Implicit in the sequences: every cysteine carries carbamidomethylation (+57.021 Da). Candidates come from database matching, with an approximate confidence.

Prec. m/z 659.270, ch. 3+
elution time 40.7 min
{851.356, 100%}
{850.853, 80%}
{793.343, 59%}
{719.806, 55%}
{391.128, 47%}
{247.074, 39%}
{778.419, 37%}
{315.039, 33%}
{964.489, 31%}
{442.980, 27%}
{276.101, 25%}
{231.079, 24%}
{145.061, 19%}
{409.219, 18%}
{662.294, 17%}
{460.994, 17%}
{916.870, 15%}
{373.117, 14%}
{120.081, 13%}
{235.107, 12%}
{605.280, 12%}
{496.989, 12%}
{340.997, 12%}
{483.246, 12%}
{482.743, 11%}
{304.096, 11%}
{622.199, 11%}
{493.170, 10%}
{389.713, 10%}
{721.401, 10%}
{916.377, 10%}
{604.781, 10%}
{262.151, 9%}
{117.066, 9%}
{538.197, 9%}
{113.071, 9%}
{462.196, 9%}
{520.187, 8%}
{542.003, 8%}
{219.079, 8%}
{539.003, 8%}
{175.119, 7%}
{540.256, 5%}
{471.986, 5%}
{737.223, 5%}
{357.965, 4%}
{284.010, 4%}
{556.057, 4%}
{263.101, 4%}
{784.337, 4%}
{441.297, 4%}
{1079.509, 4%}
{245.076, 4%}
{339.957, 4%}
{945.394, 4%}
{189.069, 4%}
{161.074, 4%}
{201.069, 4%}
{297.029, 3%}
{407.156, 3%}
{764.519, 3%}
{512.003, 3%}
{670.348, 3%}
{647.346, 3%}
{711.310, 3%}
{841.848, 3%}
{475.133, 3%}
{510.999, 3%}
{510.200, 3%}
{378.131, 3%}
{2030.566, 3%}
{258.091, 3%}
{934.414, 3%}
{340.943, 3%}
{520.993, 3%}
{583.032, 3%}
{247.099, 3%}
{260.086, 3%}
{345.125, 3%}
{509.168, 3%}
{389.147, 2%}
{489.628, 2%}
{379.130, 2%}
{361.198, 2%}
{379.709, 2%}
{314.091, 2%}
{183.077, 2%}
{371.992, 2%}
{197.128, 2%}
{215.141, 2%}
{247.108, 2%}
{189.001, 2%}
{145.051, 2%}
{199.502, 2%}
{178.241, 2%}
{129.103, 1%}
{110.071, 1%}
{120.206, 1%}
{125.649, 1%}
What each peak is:
ion	m/z
y1+	175.119
y2+	262.151
y3+	409.219
y6+	721.401
y6++	361.198
y7+	778.419
y7++	389.713
y9+	964.489
y9++	482.743
y10+	1079.509
y10++	540.256
y11++	604.781
y12++	662.294
y13++	719.806
y14++	793.343
y15++	850.853
y16++	916.377
b2+	145.061
b3+	276.101
b4+	391.128
b5+	538.197
y14-H2O++	784.337
y15-H2O++	841.848
b3-H2O+	258.091
b4-H2O+	373.117
b5-H2O+	520.187
a2+	117.066
a5+	510.200
internal-GM-CO	161.074
internal-GM	189.069
internal-MD-CO	219.079
internal-FS	235.107
internal-DE	245.076
internal-MD	247.074
internal-DF	263.101
internal-GMD	304.096
internal-DFD	378.131
internal-DDED	475.133
internal-MDFD	509.168
imm(F)	120.081
y9++ iso1	483.246
y11++ iso1	605.280
y15++ iso1	851.356
Proposed peptide: SGMDFDDEDGEGPSKFSR
Confidence in the match: 0.99
Mods: none; Chemical formula: C81H118N22O34S; Explained intensity: 71%; Cleavages seen: 13 of 17; Species: Homo sapiens; Stretches of unproven order: S1-G2, G10-E11, P13-K15

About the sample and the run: The biological source of the sample is Homo sapiens. Protein digestion was performed with trypsin. Fragment ions were generated by HCD.